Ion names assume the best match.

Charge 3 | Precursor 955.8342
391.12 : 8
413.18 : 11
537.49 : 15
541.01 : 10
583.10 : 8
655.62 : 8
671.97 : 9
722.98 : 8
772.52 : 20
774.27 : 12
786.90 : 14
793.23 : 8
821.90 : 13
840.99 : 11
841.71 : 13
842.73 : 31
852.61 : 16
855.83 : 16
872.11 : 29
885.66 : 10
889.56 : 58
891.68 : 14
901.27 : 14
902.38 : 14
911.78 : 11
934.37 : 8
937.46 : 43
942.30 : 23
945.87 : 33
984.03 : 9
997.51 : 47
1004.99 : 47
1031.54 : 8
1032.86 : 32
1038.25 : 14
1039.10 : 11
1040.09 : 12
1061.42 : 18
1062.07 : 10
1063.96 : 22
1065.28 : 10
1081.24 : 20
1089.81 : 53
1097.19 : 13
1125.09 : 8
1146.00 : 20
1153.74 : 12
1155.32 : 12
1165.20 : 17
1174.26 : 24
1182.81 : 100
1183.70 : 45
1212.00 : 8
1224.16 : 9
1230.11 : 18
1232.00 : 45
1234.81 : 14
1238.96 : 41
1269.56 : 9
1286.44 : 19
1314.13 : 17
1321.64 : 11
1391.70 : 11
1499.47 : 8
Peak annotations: 772.52 y14++, 840.99 y15++, 1004.99 y18++, 1061.42 y19++, 1089.81 y20++, 1232.00 y22++, 821.90 y22+++, 997.51 b19++, 1062.07 b20++, 1182.81 y21++ or b22++
Rank 1: AN[Deamidated]DTVWGLAQQHGVSVQ[Deamidated]SIEKLNQIK - 20% or ANDTVWGLAQQHGVSVQ[Deamidated]SIEKLNQIK picked at isotope +1 - 15% or AN[Deamidated]DTVWGLAQQHGVSVQSIEKLN[Deamidated]QIK - 10% or AN[Deamidated]DTVWGLAQQHGVSVQSIEKLNQ[Deamidated]IK - 10%

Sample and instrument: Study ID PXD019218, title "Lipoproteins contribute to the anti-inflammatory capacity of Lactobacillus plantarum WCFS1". Sample from Lactiplantibacillus plantarum WCFS1. Experimental condition: strain: WCFS1; material: culture supernatant proteins; medium: chemically defined medium; extract: TCA precipitation, SDS-PAGE gel slices; genotype: lgt deletion mutant; fraction: gel slice 2. Protease used: trypsin. The fragmentation method was CID, and the measurements were made on LTQ Orbitrap. Expect fragment mass errors of up to 0.5 m/z.